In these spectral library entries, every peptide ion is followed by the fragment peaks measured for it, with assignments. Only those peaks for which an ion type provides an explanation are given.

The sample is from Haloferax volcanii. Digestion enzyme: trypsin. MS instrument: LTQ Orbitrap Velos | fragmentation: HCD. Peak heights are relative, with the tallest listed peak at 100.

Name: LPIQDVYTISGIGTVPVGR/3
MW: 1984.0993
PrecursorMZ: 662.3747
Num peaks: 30
136.075 27 imm. Y
158.093 11 y1-NH3
169.134 19 int(VP-CO)
175.119 43 y1
183.149 17 a2
197.129 11 int(VP)
211.144 17 b2
214.634 9 y4²⁺
339.204 21 int(PIQ)
343.160 11 int(QDV)
411.235 32 y4-NH3
428.262 89 y4
452.291 10 b4
454.230 36 int(PIQD)
527.329 13 y5
553.300 28 int(PIQDV)
567.314 31 b5
610.367 9 y6-H2O
628.378 19 y6
666.383 37 b6
667.389 49 y7-H2O
685.400 100 y7
716.365 13 int(PIQDVY)
829.447 13 b7
837.497 13 y9-H2O
855.506 19 y9
912.482 30 b8-H2O
924.529 27 y10-H2O
930.494 13 b8
942.535 27 y10
Conf.: almost certain